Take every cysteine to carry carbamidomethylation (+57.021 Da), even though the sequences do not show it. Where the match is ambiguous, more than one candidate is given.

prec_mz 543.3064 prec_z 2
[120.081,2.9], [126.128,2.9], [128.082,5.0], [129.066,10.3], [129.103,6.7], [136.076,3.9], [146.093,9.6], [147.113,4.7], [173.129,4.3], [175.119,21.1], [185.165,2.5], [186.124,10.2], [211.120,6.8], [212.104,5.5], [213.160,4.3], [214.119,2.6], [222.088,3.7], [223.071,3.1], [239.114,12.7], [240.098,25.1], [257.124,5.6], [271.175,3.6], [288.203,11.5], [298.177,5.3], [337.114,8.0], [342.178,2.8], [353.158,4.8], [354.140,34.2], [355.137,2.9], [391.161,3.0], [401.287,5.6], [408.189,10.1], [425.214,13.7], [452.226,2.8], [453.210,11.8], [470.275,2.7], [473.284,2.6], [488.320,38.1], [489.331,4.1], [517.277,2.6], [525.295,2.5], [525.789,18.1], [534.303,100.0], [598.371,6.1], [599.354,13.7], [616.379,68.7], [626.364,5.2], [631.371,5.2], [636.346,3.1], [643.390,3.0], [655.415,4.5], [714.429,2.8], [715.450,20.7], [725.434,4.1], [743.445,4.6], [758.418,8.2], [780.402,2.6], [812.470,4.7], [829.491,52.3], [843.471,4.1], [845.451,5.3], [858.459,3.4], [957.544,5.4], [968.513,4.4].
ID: QQNVQSILR (near certain, 99%)
PTMs: none | Monoisotopic mass: 1084.5989 Da | Share of listed intensity explained: 69% | Species: Danio rerio | Specificity: one end was not made by the enzyme
Peaks accounted for: 175.12: y1 | 288.20: y2 | 401.29: y3 | 488.32: y4 | 616.38: y5 | 715.45: y6 | 829.49: y7 | 957.54: y8 | 257.12: b2 | 271.18: y2-NH3 | 598.37: y5-H2O | 599.35: y5-NH3 | 812.47: y7-NH3 | 470.28: y8-H2O^2+ | 239.11: b2-H2O | 240.10: b2-NH3 | 353.16: b3-H2O | 354.14: b3-NH3 | 452.23: b4-H2O | 453.21: b4-NH3 | 780.40: b7-H2O | 534.30: precursor-H2O^2+ | 186.12: int. NV-CO | 214.12: int. NV | 342.18: int. QNV

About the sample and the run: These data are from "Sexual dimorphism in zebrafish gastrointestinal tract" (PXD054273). Organism: Danio rerio. Sample conditions: material: gastrointestinal tract. Protease used: trypsin. The peptide ions were fragmented by HCD; the mass spectrometer was Q Exactive HF.